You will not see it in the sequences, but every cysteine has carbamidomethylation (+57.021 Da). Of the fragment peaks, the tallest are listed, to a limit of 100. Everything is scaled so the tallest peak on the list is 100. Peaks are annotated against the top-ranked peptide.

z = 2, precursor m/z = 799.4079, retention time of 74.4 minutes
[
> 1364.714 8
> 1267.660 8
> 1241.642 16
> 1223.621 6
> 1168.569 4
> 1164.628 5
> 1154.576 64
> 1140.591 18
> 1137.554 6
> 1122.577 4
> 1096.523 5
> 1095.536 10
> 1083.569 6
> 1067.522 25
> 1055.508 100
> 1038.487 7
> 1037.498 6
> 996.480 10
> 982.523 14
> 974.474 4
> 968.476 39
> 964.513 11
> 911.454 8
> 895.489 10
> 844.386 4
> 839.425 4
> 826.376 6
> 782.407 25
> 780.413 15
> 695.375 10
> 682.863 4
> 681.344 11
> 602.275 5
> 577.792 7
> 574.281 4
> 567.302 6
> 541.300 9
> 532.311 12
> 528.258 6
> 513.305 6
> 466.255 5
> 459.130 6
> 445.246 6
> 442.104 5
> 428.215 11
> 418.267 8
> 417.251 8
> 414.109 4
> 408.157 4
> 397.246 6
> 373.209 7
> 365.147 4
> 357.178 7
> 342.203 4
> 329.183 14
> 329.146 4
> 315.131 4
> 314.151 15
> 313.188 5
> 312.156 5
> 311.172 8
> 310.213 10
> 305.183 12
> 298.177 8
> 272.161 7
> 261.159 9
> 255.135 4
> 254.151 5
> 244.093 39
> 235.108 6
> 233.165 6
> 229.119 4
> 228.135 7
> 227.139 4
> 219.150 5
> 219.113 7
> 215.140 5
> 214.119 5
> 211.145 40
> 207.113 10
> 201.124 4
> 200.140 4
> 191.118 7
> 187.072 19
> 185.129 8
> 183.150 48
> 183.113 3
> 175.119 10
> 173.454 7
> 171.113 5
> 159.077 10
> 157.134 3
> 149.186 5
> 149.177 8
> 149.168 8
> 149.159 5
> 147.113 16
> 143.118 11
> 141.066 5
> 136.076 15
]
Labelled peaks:
147.113  y1 +K
305.183  y3 +GT
418.267  y4 +L
532.311  y5 +N
695.375  y6 +Y
782.407  y7 +S
895.489  y8 +I
982.523  y9 +S
1083.569  y10 +T
1140.591  y11 +G
1241.642  y12 +T
187.072  b2 +GE
244.093  b3 +G
357.178  b4 +L
964.513  y9-H2O
1122.577  y11-H2O
1223.621  y12-H2O
159.077  a2
329.183  a4
254.151  internal GLT-H2O
272.161  internal GLT
365.147  internal SYN
373.209  internal LTGT
136.076  Imm-Y
Match: GEGLTGTSISYNLGTK
Confidence: 99%
Alternative assignments: -
Elemental formula: C68H112N18O26
Theoretical neutral mass: 1596.7995 Da
Error: +1.1 ppm
Bond coverage: 13 of 15
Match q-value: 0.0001
From protein: Organic solvent tolerance-like N-terminal domain-containing protein (HMPREF0397_0632, D5RBP7)
Residues: 397-412
Residues the ladder does not order: G1-E2, G14-T15
Probable co-eluting peptide: FSPIVSGMVNTHGPR (2+, m/z 799.91): y1 175.119, b2 235.108, b4 445.246, y4 466.255, y5 567.302, y6 681.344, y7 780.413, y8 911.454, y9 968.476, y10 1055.508, y11 1154.576, y12 1267.660, y13 1364.714

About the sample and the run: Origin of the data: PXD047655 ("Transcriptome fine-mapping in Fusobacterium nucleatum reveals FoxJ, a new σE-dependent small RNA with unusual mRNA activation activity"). Sample: Fusobacterium nucleatum subsp. nucleatum ATCC 23726. Conditions of this sample: strain: ATCC 23726; material: cells; genome: NZ_CP028109.1. Proteolytic enzyme: trypsin. Spectra from Orbitrap Fusion, fragmentation method HCD.